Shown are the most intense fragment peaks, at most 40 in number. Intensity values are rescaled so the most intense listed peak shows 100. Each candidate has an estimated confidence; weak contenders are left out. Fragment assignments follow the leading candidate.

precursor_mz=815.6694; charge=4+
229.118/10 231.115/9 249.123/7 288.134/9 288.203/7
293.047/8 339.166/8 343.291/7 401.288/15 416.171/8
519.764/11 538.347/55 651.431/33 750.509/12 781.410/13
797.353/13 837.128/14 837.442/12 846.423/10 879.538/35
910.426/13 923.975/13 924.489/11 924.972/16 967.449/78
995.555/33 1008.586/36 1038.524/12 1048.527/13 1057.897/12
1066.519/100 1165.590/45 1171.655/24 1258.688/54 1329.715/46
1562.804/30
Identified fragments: 229.118 internal-DL, 231.115 internal-FT-H2O, 249.123 internal-FT, 288.203 y2, 401.288 y3, 538.347 y4, 651.431 y5, 750.509 y6, 781.410 y13^2+, 797.353 b8, 879.538 y7, 910.426 b9, 923.975 y16^2+, 967.449 b10, 1008.586 y8, 1038.524 a11, 1066.519 b11, 1165.590 b12, 1171.655 y9, 1258.688 y10, 1329.715 y11
Rank 1: GIEASHSDLGVVFTGVETMASYEEVLHLLR - 0.99
PTMs: none
Formula: C144H227N37O47S
Theoretical neutral mass: 3258.6231 Da
Matched intensity: 76%
Backbone bonds with an ion: 17 of 29
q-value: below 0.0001
From protein: Calsyntenin-1 (Clstn1, Q9EPL2)
Species: Mus musculus

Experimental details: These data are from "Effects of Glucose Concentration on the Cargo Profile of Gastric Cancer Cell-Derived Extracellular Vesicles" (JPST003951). Sample origin: Mus musculus. Sample details: strain: GAN-KP gastric cancer cells; material: extracellular vesicles from conditioned medium. Enzymatic digestion was performed using trypsin. Spectra were acquired on Q Exactive.